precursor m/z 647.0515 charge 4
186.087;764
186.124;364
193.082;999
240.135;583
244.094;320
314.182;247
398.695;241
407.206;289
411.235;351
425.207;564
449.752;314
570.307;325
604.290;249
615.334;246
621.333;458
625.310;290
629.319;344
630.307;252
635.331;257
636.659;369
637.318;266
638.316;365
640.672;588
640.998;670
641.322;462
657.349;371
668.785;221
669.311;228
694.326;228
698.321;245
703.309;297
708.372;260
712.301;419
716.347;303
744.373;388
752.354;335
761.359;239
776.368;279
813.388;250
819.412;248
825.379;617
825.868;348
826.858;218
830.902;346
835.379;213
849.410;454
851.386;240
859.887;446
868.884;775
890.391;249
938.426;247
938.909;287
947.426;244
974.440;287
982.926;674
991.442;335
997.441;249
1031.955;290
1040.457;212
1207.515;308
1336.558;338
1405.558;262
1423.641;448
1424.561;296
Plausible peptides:
1. GQKPPLSTENSHEDESPMKNVSSS, probability 90%
PTMs: none; Molecular formula: C105H169N31O43S; Explained intensity: 34%; Bonds covered: 9 of 23; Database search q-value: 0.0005; Observed mass: 2584.177 Da; Stretches of unproven order: G1-Q2, P5-E15, N20-S22
Annotated peaks:
193.082,y2
752.354,y7
849.410,y8
425.207,y8²⁺
186.087,b2
314.182,b3
411.235,b4
825.379,b15²⁺
868.884,b16²⁺
982.926,b18²⁺
698.321,b19³⁺
604.290,y6-NH3
630.307,b12-NH3²⁺
694.326,b13-H2O²⁺
859.887,b16-H2O²⁺
974.440,b18-NH3²⁺
570.307,int PMKNV

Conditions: Species of origin: Homo sapiens. Healthy donors gave serum before a meal and 3, 5, 7 and 9 h after a meal to follow how microbiota-derived (non-human) peptides in the bloodstream change over time after food intake. Serum peptidomes were searched against a combined human and human-microbiota protein database. Experimental condition: material: blood serum; clinical group: healthy; extract: endogenous peptides (below 10 kDa ultrafiltrate, C18 desalted). Sample preparation did not include digestion with a protease. Mass spectrometer: Q Exactive HF.